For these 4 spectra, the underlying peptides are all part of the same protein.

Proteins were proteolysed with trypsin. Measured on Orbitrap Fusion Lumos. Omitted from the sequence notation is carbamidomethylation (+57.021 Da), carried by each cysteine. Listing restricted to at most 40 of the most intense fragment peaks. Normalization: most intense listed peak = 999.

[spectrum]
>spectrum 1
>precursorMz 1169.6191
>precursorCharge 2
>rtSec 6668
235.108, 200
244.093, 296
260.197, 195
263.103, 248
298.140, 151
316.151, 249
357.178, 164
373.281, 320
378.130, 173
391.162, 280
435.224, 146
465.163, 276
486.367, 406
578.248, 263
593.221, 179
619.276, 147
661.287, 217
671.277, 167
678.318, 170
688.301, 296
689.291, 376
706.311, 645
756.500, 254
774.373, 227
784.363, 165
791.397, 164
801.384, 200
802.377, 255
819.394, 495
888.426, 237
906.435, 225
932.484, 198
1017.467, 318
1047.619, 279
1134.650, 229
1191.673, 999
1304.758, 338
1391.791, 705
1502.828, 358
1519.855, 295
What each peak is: 260.197 -> y2, 373.281 -> y3, 486.367 -> y4, 756.500 -> y7, 1047.619 -> y10, 1134.650 -> y11, 1191.673 -> y12, 1304.758 -> y13, 1391.791 -> y14, 1519.855 -> y15, 316.151 -> b3, 578.248 -> b5, 706.311 -> b6, 819.394 -> b7, 1502.828 -> y15-NH3, 298.140 -> b3-H2O, 688.301 -> b6-H2O, 801.384 -> b7-H2O, 791.397 -> a7, 235.108 -> internal SF, 244.093 -> internal DQ, 263.103 -> internal DF, 357.178 -> internal DQL, 378.130 -> internal DFD, 391.162 -> internal FDQ, 465.163 -> internal SDFD
Call: LSDFDQLQSLGSGSFGNVILIK [firm, 99%]

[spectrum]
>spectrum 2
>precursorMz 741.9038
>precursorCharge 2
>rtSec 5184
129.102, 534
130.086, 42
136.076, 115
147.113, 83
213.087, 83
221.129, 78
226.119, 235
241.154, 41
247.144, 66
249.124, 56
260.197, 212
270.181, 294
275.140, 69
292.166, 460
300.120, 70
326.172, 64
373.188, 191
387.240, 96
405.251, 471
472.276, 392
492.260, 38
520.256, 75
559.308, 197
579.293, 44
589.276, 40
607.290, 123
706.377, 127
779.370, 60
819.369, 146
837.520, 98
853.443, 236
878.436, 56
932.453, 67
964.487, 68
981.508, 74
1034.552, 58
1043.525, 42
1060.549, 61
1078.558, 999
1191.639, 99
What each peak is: 147.113 -> y1, 260.197 -> y2, 472.276 -> y4, 559.308 -> y5, 706.377 -> y6, 853.443 -> y7, 981.508 -> y8, 1078.558 -> y9, 1191.639 -> y10, 292.166 -> b2, 405.251 -> b3, 129.102 -> y1-H2O, 130.086 -> y1-NH3, 1060.549 -> y9-H2O, 275.140 -> b2-NH3, 387.240 -> b3-H2O, 213.087 -> internal PD, 226.119 -> internal PQ, 300.120 -> internal SPD, 326.172 -> internal PDL, 373.188 -> internal PQF, 520.256 -> internal PQFF, 607.290 -> internal PQFFS, 136.076 -> imm(Y)
Call: YKIPQFFSPDLK [firm, 99%]

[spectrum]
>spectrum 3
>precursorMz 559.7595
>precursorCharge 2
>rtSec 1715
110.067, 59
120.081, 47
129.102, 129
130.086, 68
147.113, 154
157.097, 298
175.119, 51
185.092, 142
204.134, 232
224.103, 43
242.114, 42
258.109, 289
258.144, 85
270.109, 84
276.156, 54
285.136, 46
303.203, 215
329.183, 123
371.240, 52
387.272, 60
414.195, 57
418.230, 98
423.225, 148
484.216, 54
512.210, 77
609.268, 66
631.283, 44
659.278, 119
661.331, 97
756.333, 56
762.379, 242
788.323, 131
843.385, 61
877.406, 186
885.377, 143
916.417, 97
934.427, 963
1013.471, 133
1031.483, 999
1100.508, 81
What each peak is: 147.113 -> y1, 276.156 -> y2, 423.225 -> y3, 661.331 -> y5, 762.379 -> y6, 877.406 -> y7, 934.427 -> y8, 1031.483 -> y9, 185.092 -> b2, 242.114 -> b3, 129.102 -> y1-H2O, 130.086 -> y1-NH3, 258.144 -> y2-H2O, 916.417 -> y8-H2O, 1013.471 -> y9-H2O, 224.103 -> b3-H2O, 157.097 -> a2, 270.109 -> internal PGD, 285.136 -> internal HF, 120.081 -> imm(F)
Call: SPGDTTHFEK [firm, 99%]

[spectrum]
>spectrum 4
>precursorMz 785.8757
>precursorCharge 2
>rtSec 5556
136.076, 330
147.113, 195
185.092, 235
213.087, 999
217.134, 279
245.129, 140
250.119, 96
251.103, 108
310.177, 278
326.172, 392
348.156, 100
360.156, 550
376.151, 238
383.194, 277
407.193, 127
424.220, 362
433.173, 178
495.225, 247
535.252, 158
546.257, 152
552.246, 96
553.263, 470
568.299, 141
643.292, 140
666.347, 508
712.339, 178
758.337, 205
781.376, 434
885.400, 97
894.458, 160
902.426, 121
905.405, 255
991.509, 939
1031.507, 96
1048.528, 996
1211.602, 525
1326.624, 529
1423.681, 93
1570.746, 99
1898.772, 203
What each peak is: 147.113 -> y1, 310.177 -> y2, 424.220 -> y3, 553.263 -> y4, 666.347 -> y5, 781.376 -> y6, 894.458 -> y7, 991.509 -> y8, 1048.528 -> y9, 1211.602 -> y10, 1326.624 -> y11, 1423.681 -> y12, 712.339 -> y12²⁺, 245.129 -> b2, 360.156 -> b3, 905.405 -> b8, 407.193 -> y3-NH3, 535.252 -> y4-H2O, 1031.507 -> y9-NH3, 217.134 -> a2, 1570.746 -> prec, 185.092 -> internal PD-CO, 213.087 -> internal PD, 326.172 -> internal PLD, 376.151 -> internal PDY, 383.194 -> internal GPLD, 433.173 -> internal PDYG, 568.299 -> internal PLDIE, 136.076 -> imm(Y)
Call: FPDYGPLDIENYK [firm, 99%]

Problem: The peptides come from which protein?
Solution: Protein kinase domain-containing protein (g.16810, A0A1B6EMR9, Cuerna arida).

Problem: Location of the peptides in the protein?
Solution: FPDYGPLDIENYK (28-40), LSDFDQLQSLGSGSFGNVILIK (64-85), YKIPQFFSPDLK (280-291), SPGDTTHFEK (345-354).

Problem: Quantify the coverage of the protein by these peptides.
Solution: 15%, that is 57 of 375 residues.